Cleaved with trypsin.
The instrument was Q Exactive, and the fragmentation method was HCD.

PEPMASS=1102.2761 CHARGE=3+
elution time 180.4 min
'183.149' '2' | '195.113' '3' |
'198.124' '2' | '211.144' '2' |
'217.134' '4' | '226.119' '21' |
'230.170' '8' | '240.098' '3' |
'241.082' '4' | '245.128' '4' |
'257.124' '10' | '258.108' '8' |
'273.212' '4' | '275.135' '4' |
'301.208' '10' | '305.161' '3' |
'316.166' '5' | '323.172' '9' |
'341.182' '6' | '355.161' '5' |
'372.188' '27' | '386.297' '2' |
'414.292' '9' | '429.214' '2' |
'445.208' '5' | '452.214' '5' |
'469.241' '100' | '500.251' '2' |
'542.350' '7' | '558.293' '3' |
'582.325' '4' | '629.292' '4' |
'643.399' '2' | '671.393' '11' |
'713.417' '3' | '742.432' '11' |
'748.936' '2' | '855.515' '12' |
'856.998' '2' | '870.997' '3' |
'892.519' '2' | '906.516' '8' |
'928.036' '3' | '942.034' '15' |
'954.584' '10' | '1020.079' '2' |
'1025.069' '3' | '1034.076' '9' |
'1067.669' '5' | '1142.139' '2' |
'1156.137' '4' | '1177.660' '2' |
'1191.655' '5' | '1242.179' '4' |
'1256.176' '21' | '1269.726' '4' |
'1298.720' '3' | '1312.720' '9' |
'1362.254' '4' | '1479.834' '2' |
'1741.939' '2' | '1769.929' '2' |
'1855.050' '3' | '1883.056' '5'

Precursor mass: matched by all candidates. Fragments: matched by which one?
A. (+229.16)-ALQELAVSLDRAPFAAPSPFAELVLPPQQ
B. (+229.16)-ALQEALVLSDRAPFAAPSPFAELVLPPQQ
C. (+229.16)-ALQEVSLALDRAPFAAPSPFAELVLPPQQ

Chosen: B ((+229.16)-ALQEALVLSDRAPFAAPSPFAELVLPPQQ). Count the b and y ions that match: 23 for A, 25 for B and 21 for C.

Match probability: 0.99
Assigned peaks:
mz,ion
183.149,internal LP-CO
195.113,internal PP
198.124,internal PQ-CO
211.144,internal LP
217.134,internal PF-CO
226.119,internal PQ
230.170,cleaved tag
245.128,internal PF
257.124,y2-H2O
258.108,y2-NH3
273.212,a1
275.135,y2
301.208,b1
316.166,internal APF
323.172,internal PPQ
355.161,y3-NH3
372.188,y3
386.297,a2
414.292,b2
429.214,internal PSPF
445.208,internal PFAE
452.214,y4-NH3
469.241,y4
500.251,internal PSPFA
542.350,b3
558.293,internal PFAEL
582.325,y5
629.292,internal PSPFAE
643.399,a4
671.393,b4
713.417,b11^2+
742.432,b5
748.936,b12^2+
855.515,b6
870.997,b14^2+
906.516,b15^2+
942.034,b16^2+
954.584,b7
1025.069,b18-H2O^2+
1034.076,b18^2+
1067.669,b8
1156.137,b20^2+
1191.655,b21^2+
1256.176,b22^2+
1269.726,b10
1312.720,b23^2+
1362.254,b24^2+
1479.834,b12-NH3
1883.056,b16